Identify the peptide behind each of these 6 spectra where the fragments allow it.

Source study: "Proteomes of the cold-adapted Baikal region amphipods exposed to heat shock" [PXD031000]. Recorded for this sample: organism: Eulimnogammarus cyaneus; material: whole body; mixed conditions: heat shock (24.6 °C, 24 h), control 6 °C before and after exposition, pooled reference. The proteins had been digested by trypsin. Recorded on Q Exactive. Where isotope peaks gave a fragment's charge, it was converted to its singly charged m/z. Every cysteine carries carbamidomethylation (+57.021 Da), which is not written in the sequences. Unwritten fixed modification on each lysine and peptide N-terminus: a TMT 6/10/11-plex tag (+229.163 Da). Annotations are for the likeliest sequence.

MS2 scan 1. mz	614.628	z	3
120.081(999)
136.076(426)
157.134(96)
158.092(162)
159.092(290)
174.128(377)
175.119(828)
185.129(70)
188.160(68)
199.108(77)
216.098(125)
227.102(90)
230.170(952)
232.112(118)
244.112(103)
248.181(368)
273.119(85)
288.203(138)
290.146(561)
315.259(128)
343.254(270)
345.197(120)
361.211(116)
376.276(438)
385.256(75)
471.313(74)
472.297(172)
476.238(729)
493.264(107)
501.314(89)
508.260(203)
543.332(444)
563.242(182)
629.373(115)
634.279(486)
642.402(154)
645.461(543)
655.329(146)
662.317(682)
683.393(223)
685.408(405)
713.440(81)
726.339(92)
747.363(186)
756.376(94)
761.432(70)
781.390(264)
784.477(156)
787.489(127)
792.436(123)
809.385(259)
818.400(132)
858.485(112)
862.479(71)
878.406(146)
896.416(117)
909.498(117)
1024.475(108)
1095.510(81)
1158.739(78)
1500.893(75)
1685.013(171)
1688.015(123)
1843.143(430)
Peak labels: 175.119 [y1 +R], 290.146 [y2 +D], 563.242 [y5 +ASD], 634.279 [y6 +A], 747.363 [y7 +I], 818.400 [y8 +A], 361.211 [b1 +M], 476.238 [b2 +D], 662.317 [b3 +W], 809.385 [b4 +F], 896.416 [b5 +S], 1024.475 [b6 +Q], 1095.510 [b7 +A], 158.092 [y1-NH3], 273.119 [y2-NH3], 878.406 [b5-H2O], 781.390 [a4], 157.134 [int(AI-CO)], 185.129 [int(AI)], 216.098 [int(SQ)], 120.081 [imm(F)], 159.092 [imm(W)], 230.170 [cleaved tag]
Sequence: MDWFSQAIAASDDR, 99%
Observed mass: 1840.862 Da

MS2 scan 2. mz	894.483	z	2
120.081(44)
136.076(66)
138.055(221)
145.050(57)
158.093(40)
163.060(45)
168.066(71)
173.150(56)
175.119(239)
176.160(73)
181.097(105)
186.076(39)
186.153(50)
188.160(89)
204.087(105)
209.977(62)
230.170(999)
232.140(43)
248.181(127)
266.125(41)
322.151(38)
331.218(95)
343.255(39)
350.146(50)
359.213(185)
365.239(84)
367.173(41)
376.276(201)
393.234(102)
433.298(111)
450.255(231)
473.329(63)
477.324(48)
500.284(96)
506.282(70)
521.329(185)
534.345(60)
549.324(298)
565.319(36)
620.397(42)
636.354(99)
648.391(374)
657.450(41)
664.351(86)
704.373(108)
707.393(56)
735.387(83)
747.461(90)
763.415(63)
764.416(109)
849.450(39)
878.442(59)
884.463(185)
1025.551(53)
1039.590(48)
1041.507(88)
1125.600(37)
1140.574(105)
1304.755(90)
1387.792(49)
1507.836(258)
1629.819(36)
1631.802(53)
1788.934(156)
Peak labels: 376.276 [y1 +K], 433.298 [y2 +G], 763.415 [y5 +ENS], 878.442 [y6 +D], 1041.507 [y7 +Y], 1140.574 [y8 +V], 393.234 [b1 +Y], 450.255 [b2 +G], 549.324 [b3 +V], 648.391 [b4 +V], 747.461 [b5 +V], 1025.551 [b7 +YD], 365.239 [a1], 521.329 [a3], 620.397 [a4], 136.076 [imm(Y)], 230.170 [cleaved tag]
Sequence: YGVVVYDENSGK, 99%
Observed mass: 1786.951 Da

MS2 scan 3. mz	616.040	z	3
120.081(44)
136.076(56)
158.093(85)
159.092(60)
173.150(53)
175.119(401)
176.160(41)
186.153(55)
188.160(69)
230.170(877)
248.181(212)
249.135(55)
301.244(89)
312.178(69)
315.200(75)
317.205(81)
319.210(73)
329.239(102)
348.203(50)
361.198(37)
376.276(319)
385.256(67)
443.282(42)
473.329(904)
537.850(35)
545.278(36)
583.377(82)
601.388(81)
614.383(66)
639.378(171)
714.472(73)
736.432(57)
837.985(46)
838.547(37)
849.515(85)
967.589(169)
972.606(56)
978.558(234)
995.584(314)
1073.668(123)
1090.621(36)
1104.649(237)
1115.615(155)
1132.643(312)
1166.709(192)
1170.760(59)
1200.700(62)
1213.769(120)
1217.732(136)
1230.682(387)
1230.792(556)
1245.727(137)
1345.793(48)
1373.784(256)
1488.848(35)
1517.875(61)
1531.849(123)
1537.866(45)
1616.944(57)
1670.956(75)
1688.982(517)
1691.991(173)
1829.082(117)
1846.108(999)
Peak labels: 376.276 [y1 +K], 473.329 [y2 +P], 601.388 [y3 +Q], 714.472 [y4 +I], 1517.875 [y11], 329.239 [b1 +V], 443.282 [b2 +N], 995.584 [b7], 1132.643 [b8 +H], 1245.727 [b9 +I], 1373.784 [b10 +Q], 583.377 [y3-H2O], 639.378 [b4-NH3], 736.432 [b5-NH3], 849.515 [b6-NH3], 978.558 [b7-NH3], 1115.615 [b8-NH3], 301.244 [a1], 967.589 [a7], 1104.649 [a8], 1217.732 [a9], 1345.793 [a10], 1846.108 [parent], 230.170 [cleaved tag]
Sequence: VNGRPLEHIQPK, 99%
Observed mass: 1845.098 Da

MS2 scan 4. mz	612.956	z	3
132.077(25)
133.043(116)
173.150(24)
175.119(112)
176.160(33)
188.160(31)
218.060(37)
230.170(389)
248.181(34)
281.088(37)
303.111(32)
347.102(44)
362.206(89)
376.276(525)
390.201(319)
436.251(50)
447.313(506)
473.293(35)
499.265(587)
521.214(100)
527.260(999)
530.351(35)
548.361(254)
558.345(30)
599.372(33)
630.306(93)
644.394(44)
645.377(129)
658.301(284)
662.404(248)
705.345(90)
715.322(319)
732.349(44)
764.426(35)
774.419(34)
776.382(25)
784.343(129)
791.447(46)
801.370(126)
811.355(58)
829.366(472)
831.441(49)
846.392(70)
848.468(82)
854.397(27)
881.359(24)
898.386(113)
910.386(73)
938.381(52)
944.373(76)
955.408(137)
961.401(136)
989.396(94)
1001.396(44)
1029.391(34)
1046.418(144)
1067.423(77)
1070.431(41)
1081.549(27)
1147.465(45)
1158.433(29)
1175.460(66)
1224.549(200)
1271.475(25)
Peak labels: 376.276 [y1 +K], 447.313 [y2 +A], 548.361 [y3 +T], 662.404 [y4 +N], 791.447 [y5 +E], 848.468 [y6 +G], 390.201 [b1 +C], 527.260 [b2 +H], 658.301 [b3 +M], 715.322 [b4 +G], 829.366 [b5 +N], 989.396 [b6 +C], 1046.418 [b7 +G], 1175.460 [b8 +E], 530.351 [y3-H2O], 644.394 [y4-H2O], 645.377 [y4-NH3], 774.419 [y5-NH3], 831.441 [y6-NH3], 811.355 [b5-H2O], 1029.391 [b7-NH3], 1158.433 [b8-NH3], 362.206 [a1], 499.265 [a2], 630.306 [a3], 801.370 [a5], 961.401 [a6], 1147.465 [a8], 218.060 [int(CG)], 303.111 [int(MGN)], 347.102 [int(CGE)], 133.043 [imm(C(cam))], 230.170 [cleaved tag]
Sequence: CHMGNCGENTAK, 99%
Observed mass: 1835.846 Da

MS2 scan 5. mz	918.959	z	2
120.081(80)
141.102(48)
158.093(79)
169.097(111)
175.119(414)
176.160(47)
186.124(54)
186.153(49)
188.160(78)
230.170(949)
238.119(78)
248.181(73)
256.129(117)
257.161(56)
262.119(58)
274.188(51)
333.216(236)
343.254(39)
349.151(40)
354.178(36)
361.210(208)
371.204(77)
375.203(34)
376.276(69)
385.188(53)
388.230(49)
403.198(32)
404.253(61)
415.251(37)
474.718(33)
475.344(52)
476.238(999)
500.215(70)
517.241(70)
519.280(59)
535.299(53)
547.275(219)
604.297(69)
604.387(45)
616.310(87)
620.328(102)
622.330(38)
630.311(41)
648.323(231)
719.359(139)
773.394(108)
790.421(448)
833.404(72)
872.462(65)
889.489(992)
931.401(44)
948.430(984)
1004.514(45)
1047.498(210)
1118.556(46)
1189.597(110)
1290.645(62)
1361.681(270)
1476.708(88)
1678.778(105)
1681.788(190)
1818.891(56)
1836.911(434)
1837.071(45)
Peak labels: -
Sequence: unknown
Observed mass: 1835.903 Da

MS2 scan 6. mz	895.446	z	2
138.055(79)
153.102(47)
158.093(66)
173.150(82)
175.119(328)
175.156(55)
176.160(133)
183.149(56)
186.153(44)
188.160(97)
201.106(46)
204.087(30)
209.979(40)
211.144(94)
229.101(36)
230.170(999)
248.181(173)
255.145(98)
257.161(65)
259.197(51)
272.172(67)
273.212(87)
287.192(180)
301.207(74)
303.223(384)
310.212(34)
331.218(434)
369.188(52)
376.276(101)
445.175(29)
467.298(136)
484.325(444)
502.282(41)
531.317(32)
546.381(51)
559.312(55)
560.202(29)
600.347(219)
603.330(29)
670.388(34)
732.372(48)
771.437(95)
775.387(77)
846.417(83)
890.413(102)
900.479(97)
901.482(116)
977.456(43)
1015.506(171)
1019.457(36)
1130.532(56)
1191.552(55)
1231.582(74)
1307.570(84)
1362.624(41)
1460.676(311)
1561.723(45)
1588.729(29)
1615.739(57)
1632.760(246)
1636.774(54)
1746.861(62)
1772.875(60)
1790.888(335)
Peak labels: -
Sequence: none found
Observed mass: 1788.877 Da